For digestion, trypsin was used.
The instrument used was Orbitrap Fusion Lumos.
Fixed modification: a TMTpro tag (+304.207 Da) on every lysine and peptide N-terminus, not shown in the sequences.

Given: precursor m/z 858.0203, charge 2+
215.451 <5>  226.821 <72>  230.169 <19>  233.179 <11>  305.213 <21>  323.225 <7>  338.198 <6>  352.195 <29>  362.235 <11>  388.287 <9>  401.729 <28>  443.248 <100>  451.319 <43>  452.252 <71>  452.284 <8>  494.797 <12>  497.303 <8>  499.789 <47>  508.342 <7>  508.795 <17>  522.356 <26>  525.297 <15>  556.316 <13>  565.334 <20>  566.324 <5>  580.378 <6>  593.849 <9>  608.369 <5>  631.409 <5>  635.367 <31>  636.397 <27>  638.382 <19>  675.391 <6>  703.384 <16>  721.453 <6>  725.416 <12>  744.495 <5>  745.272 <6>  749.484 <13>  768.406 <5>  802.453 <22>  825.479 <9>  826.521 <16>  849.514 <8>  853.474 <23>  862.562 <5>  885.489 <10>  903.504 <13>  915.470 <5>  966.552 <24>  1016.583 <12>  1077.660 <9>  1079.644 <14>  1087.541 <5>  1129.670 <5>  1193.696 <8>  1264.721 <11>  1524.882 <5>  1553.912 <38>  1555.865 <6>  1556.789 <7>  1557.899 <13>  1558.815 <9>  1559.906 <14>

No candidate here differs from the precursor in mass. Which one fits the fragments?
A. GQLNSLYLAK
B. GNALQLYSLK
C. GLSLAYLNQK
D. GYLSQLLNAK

D - GYLSQLLNAK. Tally of matched b and y ions: 5 for A, 3 for B, 3 for C and 15 for D.

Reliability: 0.99
Interpreted peaks:
- 305.213: whole tag
- 362.235: b1
- 451.319: y1
- 497.303: a2
- 522.356: y2
- 525.297: b2
- 636.397: y3
- 638.382: b3
- 725.416: b4
- 749.484: y4
- 825.479: a5
- 849.514: p-NH3++
- 853.474: b5
- 862.562: y5
- 966.552: b6
- 1077.660: y7
- 1079.644: b7
- 1193.696: b8
- 1264.721: b9